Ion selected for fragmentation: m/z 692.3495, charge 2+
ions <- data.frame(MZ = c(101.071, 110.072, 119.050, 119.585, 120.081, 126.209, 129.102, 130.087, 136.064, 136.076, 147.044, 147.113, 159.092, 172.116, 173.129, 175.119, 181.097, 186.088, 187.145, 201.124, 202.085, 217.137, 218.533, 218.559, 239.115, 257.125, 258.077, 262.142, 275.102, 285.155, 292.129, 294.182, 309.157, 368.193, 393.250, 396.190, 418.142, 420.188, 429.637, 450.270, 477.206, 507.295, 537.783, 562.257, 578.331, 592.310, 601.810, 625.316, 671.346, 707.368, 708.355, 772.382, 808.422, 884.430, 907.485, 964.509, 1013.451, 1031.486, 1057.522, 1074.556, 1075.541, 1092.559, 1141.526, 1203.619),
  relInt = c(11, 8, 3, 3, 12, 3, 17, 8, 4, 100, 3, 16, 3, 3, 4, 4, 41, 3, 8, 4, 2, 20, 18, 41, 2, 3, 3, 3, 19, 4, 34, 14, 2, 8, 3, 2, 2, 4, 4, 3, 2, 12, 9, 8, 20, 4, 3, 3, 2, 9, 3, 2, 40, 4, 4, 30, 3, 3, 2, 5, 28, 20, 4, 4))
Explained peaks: y(1) +K at 147.113, y(2) +F at 294.182, y(3) +V at 393.250, y(4) +G at 450.270, y(5) +G at 507.295, y(6) +A at 578.331, y(7) +E at 707.368, y(8) +T at 808.422, y(9) +V at 907.485, y(10) +G at 964.509, y(11) +Q at 1092.559, b(2) +YQ at 292.129, b(3) +Q at 420.188, b(4) +G at 477.206, y(1)-H2O at 129.102, y(1)-NH3 at 130.087, y(11)-H2O at 1074.556, y(11)-NH3 at 1075.541, y(11)-H2O++ at 537.783, y(12)-NH3 at 1203.619, y(12)-H2O++ at 601.810, b(2)-NH3 at 275.102, internal-VT-CO at 173.129, internal-QG at 186.088, internal-VT at 201.124, internal-QQ at 257.125, internal-QGV at 285.155, imm Q at 101.071, imm F at 120.081, imm Y at 136.076
Top candidate: YQQGVTEAGGVFK, 0.99
Theoretical neutral mass: 1382.6830 Da | Precursor error: +1.0 ppm | Explained intensity: 66% | Bonds covered: 11 of 12

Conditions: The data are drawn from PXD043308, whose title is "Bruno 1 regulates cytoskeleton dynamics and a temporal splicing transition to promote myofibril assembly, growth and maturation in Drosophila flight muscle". This sample is of Drosophila melanogaster origin. Experimental condition: material: flight muscle. The enzyme used for digestion was trypsin. The spectra come from Q Exactive HF, and fragmentation was by HCD.